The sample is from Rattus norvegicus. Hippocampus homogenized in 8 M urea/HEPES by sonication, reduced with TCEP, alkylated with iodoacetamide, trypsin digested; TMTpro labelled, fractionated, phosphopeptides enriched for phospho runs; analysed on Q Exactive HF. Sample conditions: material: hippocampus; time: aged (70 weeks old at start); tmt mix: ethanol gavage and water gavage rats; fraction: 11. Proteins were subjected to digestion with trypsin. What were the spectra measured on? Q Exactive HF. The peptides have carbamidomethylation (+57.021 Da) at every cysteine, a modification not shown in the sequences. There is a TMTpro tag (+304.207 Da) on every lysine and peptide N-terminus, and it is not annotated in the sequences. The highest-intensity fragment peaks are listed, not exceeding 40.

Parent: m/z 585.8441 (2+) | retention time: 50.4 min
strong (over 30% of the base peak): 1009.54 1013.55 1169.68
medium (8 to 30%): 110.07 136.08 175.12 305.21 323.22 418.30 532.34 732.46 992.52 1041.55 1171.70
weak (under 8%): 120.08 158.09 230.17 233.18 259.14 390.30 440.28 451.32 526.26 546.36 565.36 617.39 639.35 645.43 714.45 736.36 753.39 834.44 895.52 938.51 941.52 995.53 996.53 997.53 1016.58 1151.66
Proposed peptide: LNISYTR
Certainty: 0.99
Calculated monoisotopic mass: 1169.6729 Da
Error: +0.6 ppm
Share of listed intensity explained: 20%
Bonds covered: 6 of 6
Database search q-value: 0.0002
Source protein: Methylcrotonoyl-CoA carboxylase subunit alpha, mitochondrial (Mccc1, Q5I0C3)
Species: Rattus norvegicus
Measured neutral mass: 1169.674 Da
Fragment assignments:
175.12 → y1
418.30 → b1
532.34 → b2
732.46 → b4
136.08 → imm(Y)
305.21 → intact tag
645.43 → b3
714.45 → b4-H2O
753.39 → y6
259.14 → y2-NH3
390.30 → a1
158.09 → y1-NH3
736.36 → y6-NH3
639.35 → y5
526.26 → y4
895.52 → b5